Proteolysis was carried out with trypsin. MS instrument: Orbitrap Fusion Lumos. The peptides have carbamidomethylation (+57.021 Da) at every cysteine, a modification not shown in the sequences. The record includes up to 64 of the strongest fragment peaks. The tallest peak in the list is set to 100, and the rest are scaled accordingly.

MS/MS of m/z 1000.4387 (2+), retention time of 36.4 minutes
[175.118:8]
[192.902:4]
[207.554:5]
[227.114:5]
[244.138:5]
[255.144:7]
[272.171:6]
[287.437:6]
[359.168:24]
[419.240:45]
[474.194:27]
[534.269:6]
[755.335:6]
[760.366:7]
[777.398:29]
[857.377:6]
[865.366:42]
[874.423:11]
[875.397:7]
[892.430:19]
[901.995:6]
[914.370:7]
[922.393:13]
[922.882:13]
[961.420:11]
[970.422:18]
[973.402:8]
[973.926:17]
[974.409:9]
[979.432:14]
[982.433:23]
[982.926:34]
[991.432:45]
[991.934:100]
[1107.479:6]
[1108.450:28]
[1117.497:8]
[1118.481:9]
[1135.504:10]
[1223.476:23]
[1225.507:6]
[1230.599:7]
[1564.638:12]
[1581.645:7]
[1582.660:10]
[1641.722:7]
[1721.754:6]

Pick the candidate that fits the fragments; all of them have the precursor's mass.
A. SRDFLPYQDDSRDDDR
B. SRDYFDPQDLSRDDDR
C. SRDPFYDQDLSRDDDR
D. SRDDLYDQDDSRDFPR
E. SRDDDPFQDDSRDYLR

Best fit: D
Matched b and y ion counts: 4 for A, 5 for B, 5 for C, 15 for D and 6 for E.

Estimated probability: 99%
Peak annotations:
  175.12 y1
  272.17 y2
  419.24 y3
  534.27 y4
  777.40 y6
  892.43 y7
  1135.50 y9
  1641.72 y13
  244.14 b2
  359.17 b3
  474.19 b4
  865.37 b7
  1108.45 b9
  1223.48 b10
  1581.65 b13
  255.14 y2-NH3
  760.37 y6-NH3
  874.42 y7-H2O
  875.40 y7-NH3
  1117.50 y9-H2O
  1118.48 y9-NH3
  755.34 y12-NH3 2+
  227.11 b2-NH3
  1564.64 b13-NH3
  991.43 precursor-H2O 2+
  991.93 precursor-NH3 2+
  1582.66 b13 13C